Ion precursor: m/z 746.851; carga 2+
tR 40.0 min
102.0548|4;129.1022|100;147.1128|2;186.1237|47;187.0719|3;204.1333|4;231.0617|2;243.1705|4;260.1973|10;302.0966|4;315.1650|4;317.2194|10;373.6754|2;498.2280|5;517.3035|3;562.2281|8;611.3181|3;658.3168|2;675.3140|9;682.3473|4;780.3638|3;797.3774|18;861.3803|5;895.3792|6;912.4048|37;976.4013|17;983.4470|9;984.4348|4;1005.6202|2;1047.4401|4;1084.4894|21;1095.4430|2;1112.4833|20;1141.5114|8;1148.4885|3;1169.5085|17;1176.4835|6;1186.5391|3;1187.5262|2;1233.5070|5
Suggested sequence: RM(+15.99)EELADDAEGKI 99%
Mods: oxidation on M2
Elemental formula: C60H101N17O25S
Calculated mass: 1491.6875 Da
Intensity explained: 47%
Cleavages seen: 8 of 12
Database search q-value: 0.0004
Protein: Metal-binding protein (FQA18_15175, A0A558G7V1)
Position in protein: 80-92
Neutral mass: 1491.687 Da
Residues whose order the peaks leave open: R1-E4, K12-I13
Assigned peaks: 102.0548 Imm-E, 243.1705 y2-NH3, 260.1973 y2, 317.2194 y3, 373.6754 b6++, 498.2280 b4-CH4SO, 517.3035 y5, 562.2281 b4, 611.3181 b5-CH4SO, 675.3140 b5, 797.3774 b7-CH4SO, 861.3803 b7, 912.4048 b8-CH4SO, 976.4013 b8, 983.4470 b9-CH4SO, 1047.4401 b9, 1112.4833 b10-CH4SO, 1148.4885 a10, 1169.5085 b11-CH4SO, 1176.4835 b10, 1233.5070 b11

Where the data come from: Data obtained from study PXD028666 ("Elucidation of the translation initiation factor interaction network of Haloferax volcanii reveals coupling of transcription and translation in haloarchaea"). The sample comes from Haloferax volcanii. Experimental condition: material: cytoplasmic extract, nickel affinity eluate; extract: His6-tag co-affinity isolation, tryptic digest. Enzymatic digestion was performed using trypsin. Instrument used: LTQ Orbitrap Velos. Fragmentation used: HCD.